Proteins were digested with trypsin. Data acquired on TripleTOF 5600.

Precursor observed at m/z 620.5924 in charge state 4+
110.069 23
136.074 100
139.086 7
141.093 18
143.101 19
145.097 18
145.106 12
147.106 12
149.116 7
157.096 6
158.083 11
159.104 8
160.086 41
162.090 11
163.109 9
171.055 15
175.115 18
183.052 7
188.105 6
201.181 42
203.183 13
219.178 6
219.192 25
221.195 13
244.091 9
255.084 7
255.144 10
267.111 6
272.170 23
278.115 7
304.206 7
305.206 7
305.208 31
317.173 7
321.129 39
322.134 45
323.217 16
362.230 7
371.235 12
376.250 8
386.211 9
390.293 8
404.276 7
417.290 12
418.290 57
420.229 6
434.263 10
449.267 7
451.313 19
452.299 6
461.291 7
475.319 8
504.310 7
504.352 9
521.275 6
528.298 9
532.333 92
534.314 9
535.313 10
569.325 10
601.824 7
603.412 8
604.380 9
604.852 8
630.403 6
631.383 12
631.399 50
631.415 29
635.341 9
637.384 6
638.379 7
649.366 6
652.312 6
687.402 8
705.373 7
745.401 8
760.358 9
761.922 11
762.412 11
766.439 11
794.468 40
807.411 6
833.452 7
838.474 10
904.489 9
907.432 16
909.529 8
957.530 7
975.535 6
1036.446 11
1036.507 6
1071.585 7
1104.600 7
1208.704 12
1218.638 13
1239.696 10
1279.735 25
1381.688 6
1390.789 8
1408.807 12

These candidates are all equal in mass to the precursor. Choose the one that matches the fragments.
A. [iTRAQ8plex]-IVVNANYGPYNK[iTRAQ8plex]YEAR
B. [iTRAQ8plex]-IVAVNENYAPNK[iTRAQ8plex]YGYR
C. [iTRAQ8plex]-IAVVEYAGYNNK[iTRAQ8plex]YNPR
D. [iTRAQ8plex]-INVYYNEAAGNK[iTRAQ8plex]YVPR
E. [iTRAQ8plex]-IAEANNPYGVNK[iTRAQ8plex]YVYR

D fits best.

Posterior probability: 0.99
Fragment annotation: 175.115 [y1], 272.170 [y2], 371.235 [y3], 534.314 [y4], 1208.704 [y8], 604.852 [y8^2], 1279.735 [y9], 1408.807 [y10], 761.922 [y11^2], 418.290 [b1], 532.333 [b2], 631.415 [b3], 794.468 [b4], 957.530 [b5], 1071.585 [b6], 1104.600 [b14^2], 255.144 [y2-NH3], 1390.789 [y10-H2O], 1381.688 [b10-H2O], 504.352 [a2], 603.412 [a3], 136.074 [imm. Y]